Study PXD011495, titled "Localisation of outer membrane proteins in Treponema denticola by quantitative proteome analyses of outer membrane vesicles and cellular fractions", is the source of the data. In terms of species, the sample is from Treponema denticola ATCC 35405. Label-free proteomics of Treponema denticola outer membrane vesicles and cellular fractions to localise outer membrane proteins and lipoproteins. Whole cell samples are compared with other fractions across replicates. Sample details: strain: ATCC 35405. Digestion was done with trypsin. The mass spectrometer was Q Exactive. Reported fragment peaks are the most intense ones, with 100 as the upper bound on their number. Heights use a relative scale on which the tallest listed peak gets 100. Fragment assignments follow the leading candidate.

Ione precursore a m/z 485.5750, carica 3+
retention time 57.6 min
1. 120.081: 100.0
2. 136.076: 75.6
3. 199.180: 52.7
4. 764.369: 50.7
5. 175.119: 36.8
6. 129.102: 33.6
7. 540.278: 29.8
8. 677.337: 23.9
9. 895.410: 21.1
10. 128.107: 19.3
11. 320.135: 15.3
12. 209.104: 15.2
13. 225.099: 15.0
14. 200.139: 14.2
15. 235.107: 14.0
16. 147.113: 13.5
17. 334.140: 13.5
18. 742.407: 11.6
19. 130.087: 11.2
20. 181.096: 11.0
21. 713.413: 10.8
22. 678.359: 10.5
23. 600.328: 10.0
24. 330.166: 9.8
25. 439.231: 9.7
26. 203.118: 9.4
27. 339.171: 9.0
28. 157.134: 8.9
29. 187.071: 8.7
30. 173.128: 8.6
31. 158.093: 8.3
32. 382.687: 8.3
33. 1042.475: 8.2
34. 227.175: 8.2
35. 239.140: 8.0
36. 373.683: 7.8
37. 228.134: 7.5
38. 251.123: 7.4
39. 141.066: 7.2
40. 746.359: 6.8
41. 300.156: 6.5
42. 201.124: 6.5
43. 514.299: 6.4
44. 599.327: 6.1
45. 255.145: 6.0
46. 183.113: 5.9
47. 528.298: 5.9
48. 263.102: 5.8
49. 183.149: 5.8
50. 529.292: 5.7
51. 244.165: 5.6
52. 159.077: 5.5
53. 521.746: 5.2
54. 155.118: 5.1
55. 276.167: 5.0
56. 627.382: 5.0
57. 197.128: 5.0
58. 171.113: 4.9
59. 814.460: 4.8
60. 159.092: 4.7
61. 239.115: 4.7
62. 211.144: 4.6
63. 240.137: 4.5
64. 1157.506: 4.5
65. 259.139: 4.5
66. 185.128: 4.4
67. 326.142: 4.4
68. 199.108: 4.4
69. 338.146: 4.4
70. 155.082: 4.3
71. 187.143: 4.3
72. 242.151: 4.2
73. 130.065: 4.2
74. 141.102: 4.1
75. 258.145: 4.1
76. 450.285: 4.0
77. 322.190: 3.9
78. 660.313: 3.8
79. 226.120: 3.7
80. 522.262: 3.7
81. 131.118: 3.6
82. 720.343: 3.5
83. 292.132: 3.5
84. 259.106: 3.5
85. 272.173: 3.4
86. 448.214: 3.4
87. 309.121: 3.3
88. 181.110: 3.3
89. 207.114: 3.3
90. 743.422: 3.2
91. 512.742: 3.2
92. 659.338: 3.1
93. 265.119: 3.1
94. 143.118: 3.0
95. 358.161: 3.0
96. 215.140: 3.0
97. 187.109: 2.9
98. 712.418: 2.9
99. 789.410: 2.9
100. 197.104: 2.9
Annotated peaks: 175.119 y1 +R, 276.167 y2 +T, 439.231 y3 +Y, 540.278 y4 +T, 677.337 y5 +H, 339.171 y5++, 764.369 y6 +S, 382.687 y6++, 895.410 y7 +M, 1042.475 y8 +F, 521.746 y8++, 1157.506 y9 +D, 227.175 b2 +II, 158.093 y1-NH3, 259.139 y2-NH3, 660.313 y5-NH3, 330.166 y5-H2O++, 746.359 y6-H2O, 373.683 y6-H2O++, 512.742 y8-H2O++, 199.180 a2, 157.134 internal-IA-CO, 159.077 internal-AD-CO, 185.128 internal-IA, 187.071 internal-AD, 197.104 internal-SH-CO, 225.099 internal-SH, 235.107 internal-DF-CO, 239.115 internal-HT, 263.102 internal-DF, 265.119 internal-TY, 300.156 internal-IAD, 334.140 internal-ADF, 120.081 imm(F), 136.076 imm(Y)
Top hit: IIADFMSHTYTR (prob. 99%)
PTMs: none; Calculated monoisotopic mass: 1453.7024 Da; Error: +0.5 ppm; Cleavages seen: 10 of 11; Protein's organism: Treponema denticola; Observed mass: 1453.703 Da